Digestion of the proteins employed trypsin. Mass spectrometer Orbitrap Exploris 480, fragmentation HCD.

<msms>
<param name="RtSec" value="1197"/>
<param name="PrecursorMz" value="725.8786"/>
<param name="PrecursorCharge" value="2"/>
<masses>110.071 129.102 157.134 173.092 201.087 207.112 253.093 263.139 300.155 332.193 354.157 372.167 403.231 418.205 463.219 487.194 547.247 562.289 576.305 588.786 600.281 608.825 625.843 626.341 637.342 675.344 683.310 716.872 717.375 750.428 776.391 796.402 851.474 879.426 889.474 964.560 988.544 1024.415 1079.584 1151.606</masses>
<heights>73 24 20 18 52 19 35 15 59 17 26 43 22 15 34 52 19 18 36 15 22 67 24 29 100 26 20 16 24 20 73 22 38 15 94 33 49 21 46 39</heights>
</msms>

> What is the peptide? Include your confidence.
SFHDLTLPHANAK (0.99)

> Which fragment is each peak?
| m/z | ion |
|---|---|
| 332.193 | y3 |
| 403.231 | y4 |
| 637.342 | y6 |
| 750.428 | y7 |
| 851.474 | y8 |
| 964.560 | y9 |
| 1079.584 | y10 |
| 608.825 | y11 2+ |
| 372.167 | b3 |
| 487.194 | b4 |
| 600.281 | b5 |
| 129.102 | y1-H2O |
| 354.157 | b3-H2O |
| 683.310 | b6-H2O |
| 796.402 | b7-H2O |
| 207.112 | a2 |
| 716.872 | precursor-H2O 2+ |
| 253.093 | internal HD |
| 110.071 | imm(H) |
| 717.375 | precursor-H2O 2+ 13C |
Probably co-isolated: AEVYVLTKEEGGR/2 at m/z 725.88, with b2 201.087, b3 300.155, y4 418.205, b4 463.219, y5 547.247, b5 562.289, y6 675.344, y7 776.391, y8 889.474, y9 988.544, y10 1151.606